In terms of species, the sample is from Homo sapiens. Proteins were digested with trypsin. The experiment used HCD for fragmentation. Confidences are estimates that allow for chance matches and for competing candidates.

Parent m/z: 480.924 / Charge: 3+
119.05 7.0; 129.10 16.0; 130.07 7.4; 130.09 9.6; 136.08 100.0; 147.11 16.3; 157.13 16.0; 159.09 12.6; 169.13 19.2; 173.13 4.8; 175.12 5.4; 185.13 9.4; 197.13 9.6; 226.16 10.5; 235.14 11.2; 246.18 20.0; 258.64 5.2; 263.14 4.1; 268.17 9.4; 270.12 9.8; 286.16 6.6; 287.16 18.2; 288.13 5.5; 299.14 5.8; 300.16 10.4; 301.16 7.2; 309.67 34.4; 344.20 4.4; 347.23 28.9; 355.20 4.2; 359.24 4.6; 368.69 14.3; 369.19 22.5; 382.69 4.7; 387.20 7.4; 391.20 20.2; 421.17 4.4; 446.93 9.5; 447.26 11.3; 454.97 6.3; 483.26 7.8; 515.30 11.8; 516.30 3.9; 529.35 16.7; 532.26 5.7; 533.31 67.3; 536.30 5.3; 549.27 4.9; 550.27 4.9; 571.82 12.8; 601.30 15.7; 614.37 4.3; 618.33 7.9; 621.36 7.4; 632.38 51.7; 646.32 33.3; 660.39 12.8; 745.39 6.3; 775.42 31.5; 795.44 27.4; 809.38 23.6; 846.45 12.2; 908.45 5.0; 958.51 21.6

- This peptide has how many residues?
  Its length is 12 residues.

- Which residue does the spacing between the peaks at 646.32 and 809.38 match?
  Here the gap is 163.06, a match for tyrosine (Y) with its residue mass of 163.06.

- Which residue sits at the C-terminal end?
  Lysine, symbol K.

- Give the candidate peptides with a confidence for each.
  1. PKEGAYYVWTVK | secure

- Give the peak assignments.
  129.10  y1-H2O
130.09  y1-NH3
136.08  immonium Y
147.11  y1
159.09  immonium W
226.16  b2
235.14  int YV-CO
246.18  y2
258.64  y4-NH3++
263.14  int YV
270.12  int WT-H2O
286.16  int VW
288.13  int WT
347.23  y3
355.20  b3
369.19  int VWT-H2O
387.20  int VWT
421.17  int EGAY
483.26  b5
515.30  y4-H2O
533.31  y4
550.27  int YVWT
614.37  y5-H2O
618.33  a6
632.38  y5
646.32  b6
795.44  y6
809.38  b7
908.45  b8
958.51  y7

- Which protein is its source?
  Spermatogenesis-associated protein 20 (SPATA20, Q8TB22), residues 395 to 406.

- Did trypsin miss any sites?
  1, namely after K2.

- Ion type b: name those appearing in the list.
  b2, b3, b5, b6, b7 and b8.